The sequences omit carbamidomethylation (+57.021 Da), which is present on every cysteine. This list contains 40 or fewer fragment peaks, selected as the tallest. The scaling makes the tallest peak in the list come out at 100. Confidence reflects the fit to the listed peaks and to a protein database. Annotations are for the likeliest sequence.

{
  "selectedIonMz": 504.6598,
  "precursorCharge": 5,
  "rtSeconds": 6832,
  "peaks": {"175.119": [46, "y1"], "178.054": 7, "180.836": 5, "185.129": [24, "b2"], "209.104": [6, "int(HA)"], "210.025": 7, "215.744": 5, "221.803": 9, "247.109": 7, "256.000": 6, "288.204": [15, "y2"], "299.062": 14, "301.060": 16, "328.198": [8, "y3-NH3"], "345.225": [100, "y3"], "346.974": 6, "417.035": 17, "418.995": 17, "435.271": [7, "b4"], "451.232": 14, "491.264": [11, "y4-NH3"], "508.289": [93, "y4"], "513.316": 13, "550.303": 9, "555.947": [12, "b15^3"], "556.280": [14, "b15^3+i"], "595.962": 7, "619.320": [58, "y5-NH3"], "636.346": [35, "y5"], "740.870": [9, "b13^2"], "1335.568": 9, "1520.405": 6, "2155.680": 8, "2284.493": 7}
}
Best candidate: ALLHATHLYHDAHANFAQYGLR (fairly confident)
PTMs: none | Elemental formula: C115H167N35O30 | Mass error: +0.3 ppm | Share of listed intensity explained: 70% | Backbone bonds with an ion: 9 of 21 | Source protein: Dihydrolipoyl dehydrogenase (LtaPh_3235200, A0A640KRD1) | Protein's organism: Leishmania tarentolae | Measured neutral mass: 2518.263 Da | Order taken from the database: A1-L2, L3-H4, A5-H13, A14-N15, F16-A17

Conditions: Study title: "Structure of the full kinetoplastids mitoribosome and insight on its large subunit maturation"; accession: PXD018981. Species listed for the study: Leishmania tarentolae and Trypanosoma cruzi cruzi. enzyme=trypsin. Instrument used: Q Exactive.